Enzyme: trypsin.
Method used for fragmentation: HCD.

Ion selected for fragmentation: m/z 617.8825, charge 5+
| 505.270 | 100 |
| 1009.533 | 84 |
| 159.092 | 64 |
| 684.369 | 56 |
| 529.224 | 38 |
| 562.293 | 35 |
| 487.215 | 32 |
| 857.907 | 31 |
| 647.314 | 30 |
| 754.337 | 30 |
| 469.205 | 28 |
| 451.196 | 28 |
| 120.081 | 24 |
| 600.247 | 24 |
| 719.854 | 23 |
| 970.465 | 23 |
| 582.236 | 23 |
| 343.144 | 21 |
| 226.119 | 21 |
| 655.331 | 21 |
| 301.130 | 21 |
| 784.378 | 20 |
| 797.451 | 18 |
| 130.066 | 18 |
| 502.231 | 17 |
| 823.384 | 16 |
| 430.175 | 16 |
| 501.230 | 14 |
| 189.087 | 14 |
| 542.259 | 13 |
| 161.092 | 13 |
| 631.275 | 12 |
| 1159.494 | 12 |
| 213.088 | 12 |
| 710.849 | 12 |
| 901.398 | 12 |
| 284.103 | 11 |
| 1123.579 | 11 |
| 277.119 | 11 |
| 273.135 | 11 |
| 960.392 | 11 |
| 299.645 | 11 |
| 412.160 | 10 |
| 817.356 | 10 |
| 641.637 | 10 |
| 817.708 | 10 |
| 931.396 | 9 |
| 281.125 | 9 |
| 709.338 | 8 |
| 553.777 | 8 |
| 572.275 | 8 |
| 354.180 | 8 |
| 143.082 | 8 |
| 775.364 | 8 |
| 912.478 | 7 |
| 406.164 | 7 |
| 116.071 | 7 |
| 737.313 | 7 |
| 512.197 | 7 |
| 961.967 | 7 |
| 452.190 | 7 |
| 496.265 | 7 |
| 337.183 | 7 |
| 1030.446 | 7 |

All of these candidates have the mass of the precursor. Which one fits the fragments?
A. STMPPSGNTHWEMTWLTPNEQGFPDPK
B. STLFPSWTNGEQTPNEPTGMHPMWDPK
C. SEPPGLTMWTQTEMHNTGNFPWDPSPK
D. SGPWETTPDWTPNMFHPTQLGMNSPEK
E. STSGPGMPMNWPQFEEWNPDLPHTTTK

STSGPGMPMNWPQFEEWNPDLPHTTTK (E).

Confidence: firm, 99%
Fragment matches:
505.270  y9++
1009.533  y9+
159.092  Imm-W
684.369  y6+
529.224  int(PMNW)
562.293  y10++
487.215  b6+
857.907  y14++
647.314  y16+++
754.337  int(PMNWPQ)
469.205  b6-H2O+
120.081  Imm-F
600.247  b7-H2O+
719.854  y12++
970.465  y16++
343.144  int(PMN)
226.119  int(PQ)
655.331  y11++
301.130  int(NW)
784.378  y13++
797.451  y7+
502.231  int(PQFE)
823.384  y20+++
430.175  int(EWN)
189.087  b2+
161.092  a2+
631.275  int(PQFEE)
213.088  int(PD)
710.849  y12-H2O++
1123.579  y10+
277.119  int(FE)
273.135  int(NW-CO)
960.392  b10+
412.160  int(EWN-H2O)
817.356  int(PQFEEW)
709.338  y17+++
553.777  y10-NH3++
572.275  y14+++
775.364  y13-H2O++
912.478  y8+
406.164  int(FEE)
116.071  y2-NH3++
496.265  y9-H2O++
337.183  y9+++